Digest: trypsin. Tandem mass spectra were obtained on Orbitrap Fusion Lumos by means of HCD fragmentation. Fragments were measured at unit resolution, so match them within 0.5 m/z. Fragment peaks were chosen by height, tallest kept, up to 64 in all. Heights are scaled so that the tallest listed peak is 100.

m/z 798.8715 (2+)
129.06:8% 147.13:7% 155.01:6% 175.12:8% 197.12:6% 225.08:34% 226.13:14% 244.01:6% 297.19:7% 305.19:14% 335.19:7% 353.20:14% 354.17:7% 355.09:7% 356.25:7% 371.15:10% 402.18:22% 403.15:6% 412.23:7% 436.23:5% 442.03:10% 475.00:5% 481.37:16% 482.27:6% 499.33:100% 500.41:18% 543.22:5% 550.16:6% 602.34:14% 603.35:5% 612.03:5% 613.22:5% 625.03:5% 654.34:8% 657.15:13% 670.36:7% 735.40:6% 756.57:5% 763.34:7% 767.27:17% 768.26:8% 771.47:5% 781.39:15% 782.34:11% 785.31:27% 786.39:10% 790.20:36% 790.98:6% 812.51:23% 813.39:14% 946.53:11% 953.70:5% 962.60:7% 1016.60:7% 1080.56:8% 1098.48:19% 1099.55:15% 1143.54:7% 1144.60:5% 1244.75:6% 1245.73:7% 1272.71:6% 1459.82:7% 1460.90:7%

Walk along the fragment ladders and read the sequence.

The precursor at m/z 798.8715, charge 2+, has a neutral mass of 1595.728 Da.

The y ladder begins at 19.018 (water plus a proton) and is read from the C-terminus:
y1 147.13: +128.11 = K/Q
y3 305.19: +158.06 = possibly A + S, or G + T
y4 402.18: +96.99 = P
y5 499.33: +97.15 = P
y6 602.34: +103.01 = C
y8 812.51: +210.17 = possibly L/I + P
y 1143.54: +331.03 = an unresolved gap
y 1244.75: +101.21 = T
y 1459.82: +215.07 = possibly K/Q + S, or N + T
Delta mass, final y ion to intact peptide (MH+): 136.92 = H

The b series is read from the N-terminus and starts from a proton (1.007):
b2 225.08: +224.07 = possibly H + S
b3 353.20: +128.12 = K/Q
b 670.36: +317.16 = possibly M + W
b 785.31: +114.95 = D
b 1098.48: +313.17 = an unresolved gap

The complement of y 1459.82 lies 87.16 from b 225.08: S
The complement of y 1143.54 lies 216.16 from b 670.36: possibly C + L/I, or D + T, or E + S

Partial sequence: HS(K/Q)T(216.16 Da)D(210.17 Da)CPP(158.06 Da)(K/Q).

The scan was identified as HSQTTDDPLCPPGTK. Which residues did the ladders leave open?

- TD: calculated 216.075, observed 216.16
- PL: calculated 210.137, observed 210.17
- GT: calculated 158.069, observed 158.06
Whole peptide: calculated 1595.725 Da, measured 1595.728.

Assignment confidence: 0.99
Ions assigned:
* 499.33 = y(5)
* 790.20 = prec-18(2+)
* 225.08 = b(2)
* 785.31 = b(7)
* 812.51 = y(8)
* 402.18 = y(4)
* 1098.48 = b(10)
* 500.41 = y(5)+i
* 767.27 = b(7)-18
* 481.37 = y(5)-18
* 1099.55 = b(10)+i
* 602.34 = y(6)
* 813.39 = y(8)+i
* 305.19 = y(3)
* 353.20 = b(3)
* 786.39 = b(7)+i
* 129.06 = y(1)-18
* 1080.56 = b(10)-18
* 147.13 = y(1)
* 1143.54 = y(11)
* 335.19 = b(3)-18
* 1459.82 = y(14)
* 1460.90 = y(14)+i
* 670.36 = b(6)
* 403.15 = y(4)+i
* 197.12 = a(2)
* 1244.75 = y(12)
* 603.35 = y(6)+i
* 1144.60 = y(11)+i
* 436.23 = b(4)-18